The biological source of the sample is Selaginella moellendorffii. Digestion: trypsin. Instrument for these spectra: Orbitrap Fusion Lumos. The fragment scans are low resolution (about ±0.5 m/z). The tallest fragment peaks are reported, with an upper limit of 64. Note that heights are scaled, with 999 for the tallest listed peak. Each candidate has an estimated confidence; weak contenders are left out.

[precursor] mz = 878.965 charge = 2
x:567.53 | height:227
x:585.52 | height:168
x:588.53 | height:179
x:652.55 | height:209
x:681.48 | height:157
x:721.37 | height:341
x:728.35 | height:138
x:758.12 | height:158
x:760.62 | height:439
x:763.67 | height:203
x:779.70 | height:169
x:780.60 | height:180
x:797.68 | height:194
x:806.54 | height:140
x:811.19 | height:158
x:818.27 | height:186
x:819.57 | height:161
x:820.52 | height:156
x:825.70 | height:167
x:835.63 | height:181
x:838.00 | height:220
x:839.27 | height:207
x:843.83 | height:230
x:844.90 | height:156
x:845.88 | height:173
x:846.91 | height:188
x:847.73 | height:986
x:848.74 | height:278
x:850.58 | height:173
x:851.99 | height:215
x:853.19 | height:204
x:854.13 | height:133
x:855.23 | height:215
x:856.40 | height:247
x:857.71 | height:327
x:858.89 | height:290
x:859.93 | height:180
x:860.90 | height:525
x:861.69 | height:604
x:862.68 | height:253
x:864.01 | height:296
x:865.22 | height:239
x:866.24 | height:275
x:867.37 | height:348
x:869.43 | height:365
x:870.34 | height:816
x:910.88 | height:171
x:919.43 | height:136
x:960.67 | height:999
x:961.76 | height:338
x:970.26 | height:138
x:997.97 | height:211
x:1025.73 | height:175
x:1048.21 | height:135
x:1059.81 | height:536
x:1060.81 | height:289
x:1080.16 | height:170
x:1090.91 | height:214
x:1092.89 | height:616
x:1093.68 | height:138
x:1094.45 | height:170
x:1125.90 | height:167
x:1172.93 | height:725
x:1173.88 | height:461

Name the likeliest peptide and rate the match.
1. EIENVLVLSGDHLYR (99%)

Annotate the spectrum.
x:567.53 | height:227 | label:b5-H2O
x:585.52 | height:168 | label:b5
x:588.53 | height:179 | label:y4
x:652.55 | height:209 | label:?
x:681.48 | height:157 | label:b6-NH3
x:721.37 | height:341 | label:?
x:728.35 | height:138 | label:?
x:758.12 | height:158 | label:y13++
x:760.62 | height:439 | label:y6
x:763.67 | height:203 | label:?
x:779.70 | height:169 | label:?
x:780.60 | height:180 | label:b7-NH3
x:797.68 | height:194 | label:b7
x:806.54 | height:140 | label:?
x:811.19 | height:158 | label:?
x:818.27 | height:186 | label:?
x:819.57 | height:161 | label:?
x:820.52 | height:156 | label:?
x:825.70 | height:167 | label:?
x:835.63 | height:181 | label:?
x:838.00 | height:220 | label:?
x:839.27 | height:207 | label:?
x:843.83 | height:230 | label:?
x:844.90 | height:156 | label:?
x:845.88 | height:173 | label:?
x:846.91 | height:188 | label:?
x:847.73 | height:986 | label:y7
x:848.74 | height:278 | label:y7 isotope
x:850.58 | height:173 | label:?
x:851.99 | height:215 | label:?
x:853.19 | height:204 | label:?
x:854.13 | height:133 | label:?
x:855.23 | height:215 | label:?
x:856.40 | height:247 | label:?
x:857.71 | height:327 | label:?
x:858.89 | height:290 | label:?
x:859.93 | height:180 | label:?
x:860.90 | height:525 | label:?
x:861.69 | height:604 | label:?
x:862.68 | height:253 | label:?
x:864.01 | height:296 | label:?
x:865.22 | height:239 | label:?
x:866.24 | height:275 | label:?
x:867.37 | height:348 | label:?
x:869.43 | height:365 | label:?
x:870.34 | height:816 | label:precursor-H2O++
x:910.88 | height:171 | label:?
x:919.43 | height:136 | label:?
x:960.67 | height:999 | label:y8
x:961.76 | height:338 | label:y8 isotope
x:970.26 | height:138 | label:?
x:997.97 | height:211 | label:?
x:1025.73 | height:175 | label:?
x:1048.21 | height:135 | label:?
x:1059.81 | height:536 | label:y9
x:1060.81 | height:289 | label:y9 isotope
x:1080.16 | height:170 | label:?
x:1090.91 | height:214 | label:?
x:1092.89 | height:616 | label:?
x:1093.68 | height:138 | label:?
x:1094.45 | height:170 | label:?
x:1125.90 | height:167 | label:?
x:1172.93 | height:725 | label:y10
x:1173.88 | height:461 | label:y10 isotope

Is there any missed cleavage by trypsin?
None present.

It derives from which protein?
Glucose-1-phosphate adenylyltransferase (SELMODRAFT_169778, D8RB04), residues 149 to 163 (shared; other genes: 2).

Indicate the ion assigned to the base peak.
The ion observed at m/z 960.67 is y8. It represents the last 8 residues (LSGDHLYR), charge 1+.